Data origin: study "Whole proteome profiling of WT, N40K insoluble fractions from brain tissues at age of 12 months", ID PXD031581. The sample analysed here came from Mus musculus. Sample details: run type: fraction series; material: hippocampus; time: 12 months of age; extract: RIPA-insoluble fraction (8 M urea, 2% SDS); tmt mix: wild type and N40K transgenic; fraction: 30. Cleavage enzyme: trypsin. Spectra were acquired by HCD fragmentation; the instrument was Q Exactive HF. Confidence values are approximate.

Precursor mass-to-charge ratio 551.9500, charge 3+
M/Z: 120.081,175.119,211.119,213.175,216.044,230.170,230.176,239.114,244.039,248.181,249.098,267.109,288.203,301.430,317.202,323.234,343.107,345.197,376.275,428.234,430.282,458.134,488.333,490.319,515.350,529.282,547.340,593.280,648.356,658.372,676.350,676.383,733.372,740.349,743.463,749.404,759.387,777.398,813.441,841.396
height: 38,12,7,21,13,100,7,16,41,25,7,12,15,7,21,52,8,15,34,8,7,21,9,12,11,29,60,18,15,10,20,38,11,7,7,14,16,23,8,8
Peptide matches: {"[TMT6plex]-DM[Oxidation]TFTHEGNK[TMT6plex]": "99%"}
Modified residues: a TMT 6/10/11-plex tag on the N-terminus, oxidation on M2 and a TMT 6/10/11-plex tag on K10 | Theoretical neutral mass: 1652.8234 Da | Mass error: +2.9 ppm | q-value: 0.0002 | From protein: Rap guanine nucleotide exchange factor 4 (Rapgef4, Q9EQZ6) | Neutral mass: 1652.828 Da
Explained peaks:
imm. F: 120.08
tag ion: 230.17
a1: 317.20
b1: 345.20
y1: 376.28
b2-CH4SO: 428.23
y2: 490.32
b3-CH4SO: 529.28
y3: 547.34
b3: 593.28
y4-H2O: 658.37
b4-CH4SO: 676.35
y4: 676.38
b4: 740.35
b5-CH4SO: 777.40
y5: 813.44
b5: 841.40